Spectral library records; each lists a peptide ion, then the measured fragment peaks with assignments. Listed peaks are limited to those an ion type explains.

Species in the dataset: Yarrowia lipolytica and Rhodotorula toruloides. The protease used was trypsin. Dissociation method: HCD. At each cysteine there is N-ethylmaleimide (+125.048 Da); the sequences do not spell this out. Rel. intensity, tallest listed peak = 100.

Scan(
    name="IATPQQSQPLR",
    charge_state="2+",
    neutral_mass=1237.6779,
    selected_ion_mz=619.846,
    mz=[157.133, 173.091, 175.118, 185.127, 198.123, 226.118, 286.175, 288.203, 354.175, 385.255, 419.729, 428.734, 468.748, 477.261, 513.313, 518.780, 527.785, 554.298, 600.346, 610.840, 711.376, 728.404, 836.417, 856.463, 953.515, 1054.562, 1125.596],
    int=[7, 2, 5, 25, 2, 9, 11, 2, 4, 14, 6, 3, 12, 100, 3, 29, 40, 9, 15, 20, 1, 22, 1, 13, 68, 12, 4],
    label=["a2", "internal AT", "y1", "b2", "internal PQ-CO", "internal PQ", "b3", "y2", "internal PQQ", "y3", "y7-H2O++", "y7++", "y8-NH3++", "y8++", "y4", "y9-H2O++", "y9++", "y10-H2O++", "y5", "parent-H2O++", "y6-NH3", "y6", "b8-H2O", "y7", "y8", "y9", "y10"]
)
Est. probability: 99%

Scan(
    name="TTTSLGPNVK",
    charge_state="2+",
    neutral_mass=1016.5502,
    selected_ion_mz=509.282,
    mz=[129.101, 130.085, 147.112, 175.106, 185.091, 203.102, 268.165, 286.139, 457.276, 514.298, 627.384, 714.415, 815.462],
    int=[30, 29, 37, 33, 17, 31, 25, 14, 14, 83, 43, 49, 100],
    label=["y1-H2O", "y1-NH3", "y1", "a2", "b2-H2O", "b2", "internal LGP", "b3-H2O", "y4", "y5", "y6", "y7", "y8"]
)
Est. probability: 99%